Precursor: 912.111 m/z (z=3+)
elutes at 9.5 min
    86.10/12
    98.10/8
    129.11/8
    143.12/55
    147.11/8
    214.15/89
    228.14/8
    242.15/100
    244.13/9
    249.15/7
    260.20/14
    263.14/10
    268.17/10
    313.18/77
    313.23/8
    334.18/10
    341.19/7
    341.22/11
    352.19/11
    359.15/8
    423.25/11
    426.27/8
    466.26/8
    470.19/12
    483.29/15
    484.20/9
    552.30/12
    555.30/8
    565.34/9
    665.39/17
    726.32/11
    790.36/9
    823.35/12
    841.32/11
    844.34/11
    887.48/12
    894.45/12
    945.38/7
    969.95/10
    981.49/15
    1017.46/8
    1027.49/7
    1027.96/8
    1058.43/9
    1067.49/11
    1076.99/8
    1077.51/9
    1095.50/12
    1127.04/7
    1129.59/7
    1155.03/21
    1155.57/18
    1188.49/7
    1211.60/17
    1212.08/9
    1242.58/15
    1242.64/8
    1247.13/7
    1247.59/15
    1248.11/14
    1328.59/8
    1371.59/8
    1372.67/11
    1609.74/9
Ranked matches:
* [Carbamidomethyl]-LAALGVVDSEITHEFNSNDLEYLK (prob. 70%)
Explained peaks: a1+ 143.12; y1+ 147.11; a2+ 214.15; b2+ 242.15; y2+ 260.20; b3+ 313.18; y3+ 423.25; b4+ 426.27; b5+ 483.29; y4+ 552.30; y5+ 665.39; y7+ 894.45; y16++ 969.95; y8+ 981.49; y18++ 1076.99; y9-H2O+ 1077.51; y9+ 1095.50; y20++ 1155.03; y21++ 1211.60; y10+ 1242.58; y22++ 1247.13; y13+ 1609.74

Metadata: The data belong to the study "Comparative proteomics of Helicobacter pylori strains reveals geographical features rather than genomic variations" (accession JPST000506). Conditions of this sample: organism: Helicobacter pylori. The peptides result from digestion with trypsin.